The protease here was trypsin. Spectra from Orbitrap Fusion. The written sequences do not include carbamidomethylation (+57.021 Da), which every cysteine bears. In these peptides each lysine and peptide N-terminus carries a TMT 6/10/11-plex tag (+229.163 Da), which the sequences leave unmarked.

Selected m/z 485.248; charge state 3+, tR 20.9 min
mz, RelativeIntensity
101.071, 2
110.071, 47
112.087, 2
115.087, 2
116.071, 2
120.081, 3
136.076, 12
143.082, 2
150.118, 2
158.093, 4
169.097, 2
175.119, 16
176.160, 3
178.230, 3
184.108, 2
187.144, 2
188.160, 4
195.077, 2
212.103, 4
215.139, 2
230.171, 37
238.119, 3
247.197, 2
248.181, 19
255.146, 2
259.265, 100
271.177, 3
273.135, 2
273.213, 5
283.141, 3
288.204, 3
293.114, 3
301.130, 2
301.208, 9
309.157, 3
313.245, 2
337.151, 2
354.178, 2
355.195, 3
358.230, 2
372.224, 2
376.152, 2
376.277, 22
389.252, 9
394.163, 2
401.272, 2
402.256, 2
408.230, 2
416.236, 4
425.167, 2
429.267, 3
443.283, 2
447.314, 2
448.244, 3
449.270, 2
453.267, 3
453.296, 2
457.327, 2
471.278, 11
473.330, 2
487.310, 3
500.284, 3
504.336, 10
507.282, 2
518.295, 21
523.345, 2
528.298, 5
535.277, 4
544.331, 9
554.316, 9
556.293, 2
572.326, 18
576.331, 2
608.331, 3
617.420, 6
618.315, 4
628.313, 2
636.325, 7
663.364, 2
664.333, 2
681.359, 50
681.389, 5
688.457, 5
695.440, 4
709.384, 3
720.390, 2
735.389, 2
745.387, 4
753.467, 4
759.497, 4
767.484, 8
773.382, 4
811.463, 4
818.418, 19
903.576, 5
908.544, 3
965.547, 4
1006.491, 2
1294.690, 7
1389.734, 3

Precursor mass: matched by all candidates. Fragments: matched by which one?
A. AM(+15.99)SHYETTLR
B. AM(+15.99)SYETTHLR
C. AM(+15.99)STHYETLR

C; AM(+15.99)STHYETLR. b and y ions with a match: 7 for A, 6 for B and 12 for C.

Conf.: 0.99
Assignments: 681.359 is y5, 110.071 is H immonium, 230.171 is cleaved tag, 518.295 is y4, 818.418 is y6, 572.326 is b4-CH4SO, 175.119 is y1, 136.076 is Y immonium, 471.278 is b3-CH4SO, 389.252 is y3, 301.208 is b1, 636.325 is b4, 273.213 is a1, 745.387 is a5, 158.093 is y1-NH3, 618.315 is b4-H2O, 773.382 is b5, 535.277 is b3, 448.244 is b2, 500.284 is y4-H2O, 709.384 is b5-CH4SO, 608.331 is a4, 288.204 is y2, 271.177 is y2-NH3, 507.282 is a3, 1006.491 is y8, 394.163 is int YET, 372.224 is y3-NH3, 664.333 is y5-NH3, 112.087 is R-NH3 immonium, 376.152 is int YET-H2O